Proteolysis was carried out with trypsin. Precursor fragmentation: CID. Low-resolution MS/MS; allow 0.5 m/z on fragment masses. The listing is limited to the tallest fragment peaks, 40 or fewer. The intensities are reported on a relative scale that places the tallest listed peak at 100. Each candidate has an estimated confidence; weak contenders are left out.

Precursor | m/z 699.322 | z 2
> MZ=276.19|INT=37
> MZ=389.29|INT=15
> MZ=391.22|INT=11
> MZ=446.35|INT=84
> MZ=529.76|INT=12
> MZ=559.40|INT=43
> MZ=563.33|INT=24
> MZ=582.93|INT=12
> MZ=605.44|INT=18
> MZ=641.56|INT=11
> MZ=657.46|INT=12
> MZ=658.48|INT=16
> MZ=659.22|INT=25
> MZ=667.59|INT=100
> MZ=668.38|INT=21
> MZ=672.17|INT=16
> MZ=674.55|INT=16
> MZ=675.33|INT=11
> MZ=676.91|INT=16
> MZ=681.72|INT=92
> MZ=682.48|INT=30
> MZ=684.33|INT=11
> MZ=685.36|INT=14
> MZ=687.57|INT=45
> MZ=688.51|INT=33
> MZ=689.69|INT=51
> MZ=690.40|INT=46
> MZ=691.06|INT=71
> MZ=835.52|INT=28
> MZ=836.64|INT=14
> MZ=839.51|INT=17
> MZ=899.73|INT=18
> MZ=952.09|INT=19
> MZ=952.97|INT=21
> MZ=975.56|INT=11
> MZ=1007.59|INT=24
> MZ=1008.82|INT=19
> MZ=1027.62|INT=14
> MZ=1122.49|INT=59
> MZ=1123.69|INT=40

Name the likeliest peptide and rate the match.
1. M(+15.99)QDGDFELGLTR (confidence 0.99)

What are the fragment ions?
- 276.19: y2 or b2
- 389.29: y3
- 391.22: b3
- 446.35: y4
- 559.40: y5
- 563.33: b5
- 690.40: precursor-H2O²⁺
- 835.52: y7
- 836.64: y7 13C
- 1007.59: y9
- 1122.49: y10 or b10

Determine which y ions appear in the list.
y3, y4, y5, y7 and y9.

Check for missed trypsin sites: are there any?
No missed sites.

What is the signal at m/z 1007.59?
That peak, m/z 1007.59, is y9: the last 9 residues (GDFELGLTR), charge 1+.

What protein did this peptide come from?
Oligopeptide transport system substrate-binding protein (SAMN02745229_03056, A0A1M6B0Y4, Butyrivibrio fibrisolvens), residues 451 to 462.